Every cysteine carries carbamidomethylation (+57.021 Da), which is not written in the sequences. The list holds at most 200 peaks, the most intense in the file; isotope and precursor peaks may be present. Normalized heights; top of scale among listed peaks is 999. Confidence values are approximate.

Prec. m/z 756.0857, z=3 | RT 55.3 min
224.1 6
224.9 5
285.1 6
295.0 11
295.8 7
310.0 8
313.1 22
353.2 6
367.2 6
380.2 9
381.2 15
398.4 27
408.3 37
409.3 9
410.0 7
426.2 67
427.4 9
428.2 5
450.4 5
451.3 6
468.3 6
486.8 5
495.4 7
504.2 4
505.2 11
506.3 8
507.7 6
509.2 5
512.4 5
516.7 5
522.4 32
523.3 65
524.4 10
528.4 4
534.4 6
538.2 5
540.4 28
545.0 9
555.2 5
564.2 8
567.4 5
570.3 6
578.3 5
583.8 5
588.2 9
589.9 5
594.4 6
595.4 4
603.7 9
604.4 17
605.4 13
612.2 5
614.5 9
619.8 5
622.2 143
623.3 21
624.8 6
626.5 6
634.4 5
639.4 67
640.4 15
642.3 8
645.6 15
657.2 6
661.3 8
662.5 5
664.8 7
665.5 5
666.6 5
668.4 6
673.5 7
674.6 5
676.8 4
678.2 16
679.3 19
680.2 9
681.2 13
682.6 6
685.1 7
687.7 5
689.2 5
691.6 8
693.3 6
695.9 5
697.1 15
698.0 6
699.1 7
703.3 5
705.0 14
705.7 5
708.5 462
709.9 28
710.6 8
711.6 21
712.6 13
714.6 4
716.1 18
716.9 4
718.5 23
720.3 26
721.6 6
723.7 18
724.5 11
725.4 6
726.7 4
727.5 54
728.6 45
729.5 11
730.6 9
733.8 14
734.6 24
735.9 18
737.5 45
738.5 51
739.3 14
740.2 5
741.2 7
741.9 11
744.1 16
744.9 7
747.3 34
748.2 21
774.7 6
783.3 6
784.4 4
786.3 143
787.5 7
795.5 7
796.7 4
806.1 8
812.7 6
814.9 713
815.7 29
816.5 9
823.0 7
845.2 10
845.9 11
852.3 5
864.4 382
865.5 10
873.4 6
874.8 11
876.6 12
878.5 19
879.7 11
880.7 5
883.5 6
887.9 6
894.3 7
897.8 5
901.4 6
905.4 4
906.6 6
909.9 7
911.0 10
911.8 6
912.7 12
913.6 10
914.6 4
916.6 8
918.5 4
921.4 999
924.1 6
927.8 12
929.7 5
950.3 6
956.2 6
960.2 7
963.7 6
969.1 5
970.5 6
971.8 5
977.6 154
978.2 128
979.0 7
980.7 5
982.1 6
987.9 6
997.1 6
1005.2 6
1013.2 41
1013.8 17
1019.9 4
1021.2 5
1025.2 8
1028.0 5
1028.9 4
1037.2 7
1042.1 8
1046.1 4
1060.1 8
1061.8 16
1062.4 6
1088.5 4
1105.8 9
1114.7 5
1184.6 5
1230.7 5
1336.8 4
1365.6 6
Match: SGPALNVGPIATAMRDTVQVLR
Est. probability: 99%
Molecular formula: C97H168N30O30S; Calculated mass: 2265.2263 Da; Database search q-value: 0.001; Taxon: Trypanosoma brucei; Order not fixed by the main ion series: S1-G2, I10-R22
Interpreted peaks:
y13^2	737.5
y14^2 +P	786.3
y15^2 +G	814.9
y16^2 +V	864.4
y17^2 +N	921.4
y19^2 +AL	1013.2
y20^3 +P	708.5
b4	313.1
b5 +L	426.2
b6 +N	540.4
b7 +V	639.4
b5-18	408.3
b6-18	522.4
b6-17	523.3
b7-17	622.2
b15-18^2	709.9
b11 or y18^2	977.6
b5-18 iso1	409.3
b6-17 iso1	524.4
b7-17 iso1	623.3
b7 iso1	640.4

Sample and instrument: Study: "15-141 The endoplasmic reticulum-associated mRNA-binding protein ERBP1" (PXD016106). The sample was prepared from Trypanosoma brucei. Sample details: material: bloodstream-form cells, affinity-purified protein complexes; extract: tandem affinity purification eluate. Digested with trypsin. The instrument in this experiment was LTQ Orbitrap; ions were fragmented by CID. Expect fragment mass errors of up to 0.5 m/z.